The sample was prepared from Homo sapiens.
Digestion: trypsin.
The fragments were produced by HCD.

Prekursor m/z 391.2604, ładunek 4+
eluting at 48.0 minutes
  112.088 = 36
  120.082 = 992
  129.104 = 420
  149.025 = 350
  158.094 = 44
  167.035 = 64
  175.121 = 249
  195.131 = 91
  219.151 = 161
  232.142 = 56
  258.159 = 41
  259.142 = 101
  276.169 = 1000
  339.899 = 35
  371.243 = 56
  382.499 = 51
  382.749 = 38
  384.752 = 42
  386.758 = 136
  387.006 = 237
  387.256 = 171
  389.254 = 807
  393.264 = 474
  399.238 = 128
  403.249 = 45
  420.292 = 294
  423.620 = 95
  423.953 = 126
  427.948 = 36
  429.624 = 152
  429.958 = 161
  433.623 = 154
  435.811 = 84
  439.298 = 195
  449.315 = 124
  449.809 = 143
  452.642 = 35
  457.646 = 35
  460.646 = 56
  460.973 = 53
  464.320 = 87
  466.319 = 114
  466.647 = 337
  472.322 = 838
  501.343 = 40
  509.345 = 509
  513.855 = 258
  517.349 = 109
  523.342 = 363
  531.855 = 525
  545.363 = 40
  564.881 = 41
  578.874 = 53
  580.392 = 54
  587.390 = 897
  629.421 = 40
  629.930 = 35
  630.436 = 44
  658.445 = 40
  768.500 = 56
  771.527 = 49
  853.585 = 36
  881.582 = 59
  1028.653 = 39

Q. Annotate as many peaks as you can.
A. imm R-NH3 at 112.09 | imm F at 120.08 | y(1)-NH3 at 158.09 | y(1) at 175.12 | y(3) 2+ at 195.13 | a(2) at 219.15 | y(2)-H2O at 258.16 | y(2)-NH3 at 259.14 | y(2) at 276.17 | y(3)-H2O at 371.24 | b(6)-NH3 2+ at 384.75 | precursor-H2O 4+ at 386.76 | precursor-NH3 4+ at 387.01 | precursor-NH3 4+ isotope at 387.26 | y(3) at 389.25 | b(6) 2+ at 393.26 | b(3) at 403.25 | b(10) 3+ at 429.62 | b(10) 3+ isotope at 429.96 | y(10) 3+ at 439.30 | b(7) 2+ at 449.81 | y(11) 3+ at 472.32 | y(4) at 517.35 | b(8) 2+ at 523.34 | RIFK internal at 545.36 | b(9)-NH3 2+ at 578.87 | y(9) 2+ at 580.39 | b(9) 2+ at 587.39 | b(5) at 629.42 | y(10) 2+ at 658.45 | b(6)-NH3 at 768.50 | b(7)-NH3 at 881.58 | b(8)-NH3 at 1028.65

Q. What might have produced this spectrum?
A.
* FVRILRIFKLTR (99%)